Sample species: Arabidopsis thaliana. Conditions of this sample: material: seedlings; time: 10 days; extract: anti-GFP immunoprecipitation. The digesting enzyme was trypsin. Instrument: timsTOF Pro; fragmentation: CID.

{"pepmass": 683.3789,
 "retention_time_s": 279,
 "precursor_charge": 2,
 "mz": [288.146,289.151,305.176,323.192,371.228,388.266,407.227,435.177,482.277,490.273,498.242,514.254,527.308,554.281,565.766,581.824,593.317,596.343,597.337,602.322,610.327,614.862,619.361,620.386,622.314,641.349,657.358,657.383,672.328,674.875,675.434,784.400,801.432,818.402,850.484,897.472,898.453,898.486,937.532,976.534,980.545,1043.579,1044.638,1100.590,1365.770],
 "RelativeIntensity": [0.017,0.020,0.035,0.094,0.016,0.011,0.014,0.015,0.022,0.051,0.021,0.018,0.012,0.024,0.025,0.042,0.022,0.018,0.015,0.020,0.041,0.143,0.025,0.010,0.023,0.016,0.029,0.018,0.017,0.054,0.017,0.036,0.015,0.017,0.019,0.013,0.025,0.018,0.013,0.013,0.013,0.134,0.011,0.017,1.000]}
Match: HK[+57.0215]PKATEEQLK (confidence 0.15); or H[+57.0215]KPKATEEQLK (confidence 0.10); or [+57.0215]-HKPKATEEQLK (confidence 0.10)
The doubt is over which residue is modified.
Precursor neutral mass: 1364.743 Da
Peak labels for the leading candidate: 1043.579 [y9] | 674.875 [prec-NH3^2+] | 610.327 [b10^2+] | 305.176 [b2-H2O] | 619.361 [b5] | 371.228 [y3-NH3]